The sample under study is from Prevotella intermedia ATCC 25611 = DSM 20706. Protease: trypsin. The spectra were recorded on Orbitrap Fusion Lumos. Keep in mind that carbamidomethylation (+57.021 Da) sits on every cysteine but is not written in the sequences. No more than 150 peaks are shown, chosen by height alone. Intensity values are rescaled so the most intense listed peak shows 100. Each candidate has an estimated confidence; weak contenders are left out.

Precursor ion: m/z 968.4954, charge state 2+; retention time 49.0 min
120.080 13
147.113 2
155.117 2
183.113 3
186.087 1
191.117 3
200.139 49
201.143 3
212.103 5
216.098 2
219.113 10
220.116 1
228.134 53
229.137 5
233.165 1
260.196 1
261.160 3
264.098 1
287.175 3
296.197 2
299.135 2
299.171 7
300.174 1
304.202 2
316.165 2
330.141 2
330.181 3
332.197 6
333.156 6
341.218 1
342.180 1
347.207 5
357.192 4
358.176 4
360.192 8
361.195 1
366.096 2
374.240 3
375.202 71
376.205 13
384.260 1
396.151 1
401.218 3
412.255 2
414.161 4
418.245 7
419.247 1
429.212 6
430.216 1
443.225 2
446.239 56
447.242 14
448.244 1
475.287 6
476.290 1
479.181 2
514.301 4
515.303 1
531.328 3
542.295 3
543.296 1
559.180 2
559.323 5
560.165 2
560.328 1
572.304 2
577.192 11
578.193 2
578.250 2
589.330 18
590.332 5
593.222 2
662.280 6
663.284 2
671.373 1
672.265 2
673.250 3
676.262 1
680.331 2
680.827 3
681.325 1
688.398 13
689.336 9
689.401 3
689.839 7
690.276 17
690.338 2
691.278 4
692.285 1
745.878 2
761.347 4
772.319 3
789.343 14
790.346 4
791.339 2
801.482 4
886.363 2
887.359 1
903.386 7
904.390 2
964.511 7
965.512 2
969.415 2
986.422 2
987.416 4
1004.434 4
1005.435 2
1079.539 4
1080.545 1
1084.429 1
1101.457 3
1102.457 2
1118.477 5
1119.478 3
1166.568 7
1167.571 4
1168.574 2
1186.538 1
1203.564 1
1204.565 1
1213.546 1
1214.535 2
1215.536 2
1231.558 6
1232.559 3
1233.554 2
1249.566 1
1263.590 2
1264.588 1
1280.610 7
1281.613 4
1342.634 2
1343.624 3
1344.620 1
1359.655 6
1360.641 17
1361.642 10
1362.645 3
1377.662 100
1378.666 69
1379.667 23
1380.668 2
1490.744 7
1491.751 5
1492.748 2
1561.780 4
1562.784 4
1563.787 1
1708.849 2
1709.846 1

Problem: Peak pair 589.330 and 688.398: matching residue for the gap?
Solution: The two peaks differ by 99.068; this matches valine (V), residue mass 99.068.

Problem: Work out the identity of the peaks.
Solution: 120.080 [immonium F] | 147.113 [y1] | 191.117 [int(FA-28)] | 200.139 [a2] | 201.143 [a2+i] | 212.103 [int(PN)] | 216.098 [int(NT)] | 219.113 [int(FA)] | 220.116 [int(FA)+i] | 228.134 [b2] | 229.137 [b2+i] | 233.165 [int(IF-28)] | 260.196 [y2] | 261.160 [int(IF)] | 299.135 [int(PNS)] | 330.141 [int(NTN)] | 332.197 [int(IFA)] | 347.207 [a3] | 357.192 [b3-18] | 358.176 [b3-17] | 366.096 [int(SDM[Dioxidation])] | 374.240 [y3] | 375.202 [b3] | 376.205 [b3+i] | 414.161 [int(PNSD)] | 418.245 [a4] | 419.247 [a4+i] | 429.212 [b4-17] | 430.216 [b4-17+i] | 443.225 [int(NTNL)] | 446.239 [b4] | 447.242 [b4+i] | 448.244 [b4+2i] | 475.287 [y4] | 476.290 [y4+i] | 479.181 [int(SDM[Dioxidation]I)] | 531.328 [a5] | 542.295 [b5-17] | 543.296 [b5-17+i] | 559.323 [b5] | 560.328 [b5+i] | 572.304 [y5-17] | 577.192 [int(PNSDM[Dioxidation])] | 578.193 [int(PNSDM[Dioxidation])+i] | 589.330 [y5] | 590.332 [y5+i] | 671.373 [y6-17] | 680.331 [y12-18^2] | 680.827 [y12-17^2] | 681.325 [y12-17^2+i] | 688.398 [y6] | 689.336 [y12^2] | 689.401 [y6+i] | 689.839 [y12^2+i] | 690.276 [int(PNSDM[Dioxidation]I)] | 690.338 [y12^2+2i] | 691.278 [int(PNSDM[Dioxidation]I)+i] | 692.285 [int(PNSDM[Dioxidation]I)+2i] | 745.878 [y13^2] | 801.482 [y7] | 964.511 [y8] | 965.512 [y8+i] | 1079.539 [y9] | 1080.545 [y9+i] | 1118.477 [b10-17] | 1119.478 [b10-17+i] | 1166.568 [y10] | 1167.571 [y10+i] | 1168.574 [y10+2i] | 1231.558 [b11-17] | 1232.559 [b11-17+i] | 1233.554 [b11-17+2i] | 1263.590 [y11-17] | 1264.588 [y11-17+i] | 1280.610 [y11] | 1281.613 [y11+i] | 1359.655 [y12-18] | 1360.641 [y12-17] | 1361.642 [y12-17+i] | 1362.645 [y12-17+2i] | 1377.662 [y12] | 1378.666 [y12+i] | 1379.667 [y12+2i] | 1380.668 [y12+3i] | 1490.744 [y13] | 1491.751 [y13+i] | 1492.748 [y13+2i] | 1561.780 [y14] | 1562.784 [y14+i] | 1563.787 [y14+2i] | 1708.849 [y15] | 1709.846 [y15+i]

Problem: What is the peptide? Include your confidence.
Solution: NIFAIPNSDM[Dioxidation]IVNTNLK
Assignment confidence: 0.90
Could also be: none in contention